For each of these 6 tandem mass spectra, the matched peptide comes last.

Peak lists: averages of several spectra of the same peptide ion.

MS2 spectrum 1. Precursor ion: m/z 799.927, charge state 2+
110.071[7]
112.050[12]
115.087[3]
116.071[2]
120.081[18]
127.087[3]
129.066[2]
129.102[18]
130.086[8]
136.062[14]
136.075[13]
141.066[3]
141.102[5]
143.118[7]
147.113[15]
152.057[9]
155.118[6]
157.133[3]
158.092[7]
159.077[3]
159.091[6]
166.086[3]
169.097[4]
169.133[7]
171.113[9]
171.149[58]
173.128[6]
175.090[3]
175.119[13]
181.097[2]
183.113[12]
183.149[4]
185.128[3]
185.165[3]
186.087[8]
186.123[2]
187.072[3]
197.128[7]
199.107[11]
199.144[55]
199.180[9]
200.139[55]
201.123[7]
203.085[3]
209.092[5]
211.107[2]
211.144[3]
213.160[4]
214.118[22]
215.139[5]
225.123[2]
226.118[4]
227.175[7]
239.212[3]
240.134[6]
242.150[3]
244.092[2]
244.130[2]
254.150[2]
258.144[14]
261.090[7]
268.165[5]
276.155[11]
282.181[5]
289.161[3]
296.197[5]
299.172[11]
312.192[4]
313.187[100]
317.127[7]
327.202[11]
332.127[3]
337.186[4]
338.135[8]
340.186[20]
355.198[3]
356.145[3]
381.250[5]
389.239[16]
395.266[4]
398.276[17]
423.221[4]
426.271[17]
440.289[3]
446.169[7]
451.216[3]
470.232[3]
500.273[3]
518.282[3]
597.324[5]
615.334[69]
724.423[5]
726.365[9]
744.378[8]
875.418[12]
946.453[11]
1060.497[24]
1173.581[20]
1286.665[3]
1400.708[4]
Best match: VVNIINAMEPEIEK
Reliability: 0.99
Peak labels: 147.113 y1, 276.155 y2, 389.239 y3, 518.282 y4, 615.334 y5, 744.378 y6, 875.418 y7, 946.453 y8, 1060.497 y9, 1173.581 y10, 1286.665 y11, 1400.708 y12, 199.144 b2, 313.187 b3, 426.271 b4, 129.102 y1-H2O, 130.086 y1-NH3, 258.144 y2-H2O, 500.273 y4-H2O, 597.324 y5-H2O, 726.365 y6-H2O, 171.149 a2, 398.276 a4, 158.092 internal-NA-CO, 175.090 internal-AM-CO, 186.087 internal-NA, 186.123 internal-VN-CO, 199.180 internal-II-CO, 203.085 internal-AM, 214.118 internal-VN, 227.175 internal-II, 261.090 internal-ME, 299.172 internal-INA, 317.127 internal-NAM, 327.202 internal-VNI, 332.127 internal-AME, 338.135 internal-EPE-H2O, 340.186 internal-PEI, 356.145 internal-EPE, 440.289 internal-VNII, 446.169 internal-NAME

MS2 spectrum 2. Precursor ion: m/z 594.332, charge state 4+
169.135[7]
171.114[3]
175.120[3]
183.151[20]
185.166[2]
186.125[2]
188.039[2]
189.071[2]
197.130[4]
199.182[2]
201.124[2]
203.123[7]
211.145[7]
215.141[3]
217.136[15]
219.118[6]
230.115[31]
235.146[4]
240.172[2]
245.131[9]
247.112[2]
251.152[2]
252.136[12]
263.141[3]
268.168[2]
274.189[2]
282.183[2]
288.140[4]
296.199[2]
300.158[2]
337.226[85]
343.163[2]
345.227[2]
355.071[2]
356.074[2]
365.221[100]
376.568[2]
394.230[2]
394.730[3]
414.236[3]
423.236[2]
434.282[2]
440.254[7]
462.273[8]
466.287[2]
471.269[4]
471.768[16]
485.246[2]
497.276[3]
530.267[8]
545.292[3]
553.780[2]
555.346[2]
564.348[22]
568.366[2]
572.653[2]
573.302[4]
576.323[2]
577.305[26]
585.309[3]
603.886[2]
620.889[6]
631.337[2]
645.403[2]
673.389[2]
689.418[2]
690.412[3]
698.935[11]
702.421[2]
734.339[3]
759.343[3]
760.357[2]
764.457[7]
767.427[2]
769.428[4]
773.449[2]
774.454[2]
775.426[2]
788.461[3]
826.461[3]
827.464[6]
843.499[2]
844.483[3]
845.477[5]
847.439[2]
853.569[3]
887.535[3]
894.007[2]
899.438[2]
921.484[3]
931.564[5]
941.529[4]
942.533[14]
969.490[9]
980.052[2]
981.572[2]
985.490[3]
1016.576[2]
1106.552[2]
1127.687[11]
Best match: VYLNDELMGVLPVTKEQLGKK
Reliability: 0.90
Peak labels: 702.421 y6, 931.564 y8, 466.287 y8++, 1127.687 y10, 564.348 y10++, 376.568 y10+++, 620.889 y11++, 698.935 y13++, 764.457 y14++, 263.141 b2, 734.339 b6, 555.346 y10-H2O++, 245.131 b2-H2O, 235.146 a2

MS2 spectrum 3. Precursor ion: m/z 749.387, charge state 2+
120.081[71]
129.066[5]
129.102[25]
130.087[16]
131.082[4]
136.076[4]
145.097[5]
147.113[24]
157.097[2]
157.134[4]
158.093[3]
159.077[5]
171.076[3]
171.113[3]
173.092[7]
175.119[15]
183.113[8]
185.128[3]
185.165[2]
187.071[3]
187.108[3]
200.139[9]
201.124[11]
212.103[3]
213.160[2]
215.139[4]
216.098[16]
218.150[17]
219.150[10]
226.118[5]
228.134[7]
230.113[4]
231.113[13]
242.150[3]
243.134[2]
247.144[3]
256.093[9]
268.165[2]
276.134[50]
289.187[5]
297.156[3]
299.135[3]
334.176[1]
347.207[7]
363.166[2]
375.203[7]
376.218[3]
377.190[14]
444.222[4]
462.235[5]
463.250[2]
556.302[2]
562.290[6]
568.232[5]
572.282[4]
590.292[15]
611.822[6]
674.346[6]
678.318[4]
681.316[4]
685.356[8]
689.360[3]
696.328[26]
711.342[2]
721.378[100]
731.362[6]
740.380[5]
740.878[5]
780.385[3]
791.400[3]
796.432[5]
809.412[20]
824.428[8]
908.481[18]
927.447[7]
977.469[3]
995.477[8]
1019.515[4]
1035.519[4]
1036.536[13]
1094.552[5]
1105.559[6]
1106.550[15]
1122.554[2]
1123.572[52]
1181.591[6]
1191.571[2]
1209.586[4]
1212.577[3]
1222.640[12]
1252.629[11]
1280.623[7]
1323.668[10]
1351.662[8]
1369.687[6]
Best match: GAFVSQVLPNSSAAK + a sodium ion in place of a proton (+21.982 Da) (site open)
Reliability: 0.99
Peak labels: 696.328 y7, 809.412 y8, 908.481 y9, 1036.536 y10, 1123.572 y11, 562.290 y11++, 1222.640 y12, 611.822 y12++, 685.356 y13++, 129.066 b2, 276.134 b3, 375.203 b4, 462.235 b5, 590.292 b6, 689.360 b7, 678.318 y7-H2O, 791.400 y8-H2O, 1019.515 y10-NH3, 1105.559 y11-H2O, 1106.550 y11-NH3, 444.222 b5-H2O, 572.282 b6-H2O, 347.207 a4, 740.380 precursor-H2O++, 740.878 precursor-NH3++, 131.082 internal-SA-CO, 159.077 internal-SA, 185.165 internal-VL-CO, 187.108 internal-VS, 200.139 internal-QV-CO, 212.103 internal-PN, 213.160 internal-VL, 216.098 internal-SQ, 219.150 internal-FV-CO, 228.134 internal-QV, 230.113 internal-SAA, 247.144 internal-FV, 299.135 internal-PNS, 334.176 internal-FVS, 120.081 Imm-F

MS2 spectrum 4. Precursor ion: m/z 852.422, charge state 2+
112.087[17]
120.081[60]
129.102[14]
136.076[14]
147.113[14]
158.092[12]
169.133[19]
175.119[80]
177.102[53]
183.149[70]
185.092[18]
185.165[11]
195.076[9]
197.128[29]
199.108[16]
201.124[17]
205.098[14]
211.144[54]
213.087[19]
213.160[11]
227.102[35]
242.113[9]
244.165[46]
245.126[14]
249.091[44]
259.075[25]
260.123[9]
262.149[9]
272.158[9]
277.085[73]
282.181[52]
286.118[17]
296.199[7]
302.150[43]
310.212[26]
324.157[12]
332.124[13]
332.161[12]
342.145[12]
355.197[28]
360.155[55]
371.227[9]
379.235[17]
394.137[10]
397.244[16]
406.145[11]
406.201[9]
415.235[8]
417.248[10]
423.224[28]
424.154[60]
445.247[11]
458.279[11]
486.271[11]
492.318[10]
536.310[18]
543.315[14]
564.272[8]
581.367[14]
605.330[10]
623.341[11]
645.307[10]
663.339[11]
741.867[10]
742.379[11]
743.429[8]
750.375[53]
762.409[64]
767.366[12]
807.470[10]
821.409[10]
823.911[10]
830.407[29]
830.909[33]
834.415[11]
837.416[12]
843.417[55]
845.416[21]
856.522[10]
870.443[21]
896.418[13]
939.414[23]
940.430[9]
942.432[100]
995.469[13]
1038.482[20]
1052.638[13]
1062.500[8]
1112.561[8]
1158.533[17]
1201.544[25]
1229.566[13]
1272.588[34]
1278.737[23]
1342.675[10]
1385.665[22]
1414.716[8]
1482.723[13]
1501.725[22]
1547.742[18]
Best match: GFPLAYVGDVVGTGSSR and a sodium ion in place of a proton (+21.982 Da), position not fixed by the fragments
Reliability: 0.99
Peak labels: 175.119 y1, 262.149 y2, 406.201 y4, 564.272 y6, 663.339 y7, 762.409 y8, 645.307 y13++, 750.375 y15++, 823.911 y16++, 205.098 b2, 302.150 b3, 415.235 b4, 486.271 b5, 942.432 b9, 158.092 y1-NH3, 245.126 y2-NH3, 939.414 y10-NH3, 1038.482 y11-NH3, 1201.544 y12-NH3, 1272.588 y13-NH3, 1385.665 y14-NH3, 1482.723 y15-NH3, 741.867 y15-NH3++, 177.102 a2, 458.279 a5, 843.417 precursor-H2O++, 282.181 internal-PLA, 445.247 internal-PLAY, 112.087 Imm-R-NH3, 120.081 Imm-F, 136.076 Imm-Y, 742.379 y15-NH3++ iso1, 940.430 y10-NH3 iso1

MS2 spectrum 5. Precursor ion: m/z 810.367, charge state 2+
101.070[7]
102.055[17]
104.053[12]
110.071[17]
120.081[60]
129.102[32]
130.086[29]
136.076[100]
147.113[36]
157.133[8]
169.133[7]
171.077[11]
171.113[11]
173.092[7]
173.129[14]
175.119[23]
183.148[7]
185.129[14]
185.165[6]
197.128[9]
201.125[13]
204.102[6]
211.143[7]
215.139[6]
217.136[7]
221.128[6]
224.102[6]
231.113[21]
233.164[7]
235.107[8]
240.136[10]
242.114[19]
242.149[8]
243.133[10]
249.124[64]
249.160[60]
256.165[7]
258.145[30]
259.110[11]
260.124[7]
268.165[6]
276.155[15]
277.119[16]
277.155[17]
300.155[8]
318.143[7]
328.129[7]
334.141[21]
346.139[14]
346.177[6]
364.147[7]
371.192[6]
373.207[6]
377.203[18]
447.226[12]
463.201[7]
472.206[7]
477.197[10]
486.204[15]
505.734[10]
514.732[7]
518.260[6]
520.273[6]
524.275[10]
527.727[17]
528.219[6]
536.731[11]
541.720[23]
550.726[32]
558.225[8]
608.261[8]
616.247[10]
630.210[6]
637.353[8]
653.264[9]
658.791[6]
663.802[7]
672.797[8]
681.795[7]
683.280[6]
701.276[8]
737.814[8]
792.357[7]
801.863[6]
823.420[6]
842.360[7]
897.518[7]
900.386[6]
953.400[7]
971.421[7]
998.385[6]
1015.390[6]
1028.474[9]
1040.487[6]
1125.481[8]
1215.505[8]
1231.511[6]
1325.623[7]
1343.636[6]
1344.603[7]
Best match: EFSIDVLEEMLEK with a potassium ion in place of a proton (+37.956 Da) (unlocalised)
Reliability: 0.99
Peak labels: 147.113 y1, 276.155 y2, 520.273 y4, 1028.474 y8, 514.732 y8++, 1343.636 y11, 277.119 b2, 364.147 b3, 971.421 b8, 1231.511 b10, 1344.603 b11, 129.102 y1-H2O, 130.086 y1-NH3, 258.145 y2-H2O, 505.734 y8-H2O++, 1125.481 y9-H2O, 1325.623 y11-H2O, 663.802 y11-NH3++, 259.110 b2-H2O, 346.139 b3-H2O, 953.400 b8-H2O, 102.055 a1, 249.124 a2, 801.863 precursor-NH3++, 104.053 Imm-M, 120.081 Imm-F

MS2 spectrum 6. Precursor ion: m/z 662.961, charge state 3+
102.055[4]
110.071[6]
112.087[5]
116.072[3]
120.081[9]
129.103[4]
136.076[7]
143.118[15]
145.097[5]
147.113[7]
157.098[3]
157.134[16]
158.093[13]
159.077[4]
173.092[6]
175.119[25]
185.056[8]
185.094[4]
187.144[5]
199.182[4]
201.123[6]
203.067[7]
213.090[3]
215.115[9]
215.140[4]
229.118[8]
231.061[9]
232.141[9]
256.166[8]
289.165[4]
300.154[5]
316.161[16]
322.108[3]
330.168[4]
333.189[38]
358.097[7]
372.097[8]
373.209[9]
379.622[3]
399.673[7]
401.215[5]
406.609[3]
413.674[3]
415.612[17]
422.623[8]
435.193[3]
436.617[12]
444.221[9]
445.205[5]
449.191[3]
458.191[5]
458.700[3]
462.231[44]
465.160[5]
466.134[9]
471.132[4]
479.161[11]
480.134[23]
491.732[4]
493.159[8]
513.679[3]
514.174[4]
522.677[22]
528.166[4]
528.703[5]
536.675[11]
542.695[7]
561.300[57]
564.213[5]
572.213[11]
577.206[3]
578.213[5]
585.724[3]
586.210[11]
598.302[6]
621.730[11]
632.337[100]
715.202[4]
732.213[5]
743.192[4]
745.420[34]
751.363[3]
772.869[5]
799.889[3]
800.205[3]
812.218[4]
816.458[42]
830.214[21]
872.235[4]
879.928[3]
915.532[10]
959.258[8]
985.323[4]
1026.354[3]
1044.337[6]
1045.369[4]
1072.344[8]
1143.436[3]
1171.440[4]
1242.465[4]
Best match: DDDPSFDELVALAVETGR plus a potassium ion in place of a proton (+37.956 Da), site not determined
Reliability: 0.99
Peak labels: 175.119 y1, 232.141 y2, 333.189 y3, 462.231 y4, 561.300 y5, 632.337 y6, 745.420 y7, 373.209 y7++, 816.458 y8, 915.532 y9, 772.869 y14++, 231.061 b2, 830.214 b7, 959.258 b8, 1072.344 b9, 1242.465 b11, 158.093 y1-NH3, 215.115 y2-NH3, 316.161 y3-NH3, 444.221 y4-H2O, 445.205 y4-NH3, 812.218 b7-H2O, 203.067 a2, 157.098 internal-PS-CO, 159.077 internal-TG, 185.094 internal-PS, 201.123 internal-VE-CO, 213.090 internal-DP, 229.118 internal-VE, 256.166 internal-ALA, 300.154 internal-AVE, 330.168 internal-VET, 102.055 Imm-E, 112.087 Imm-R-NH3, 120.081 Imm-F

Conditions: Sample from Escherichia coli. Spectra were acquired by HCD fragmentation.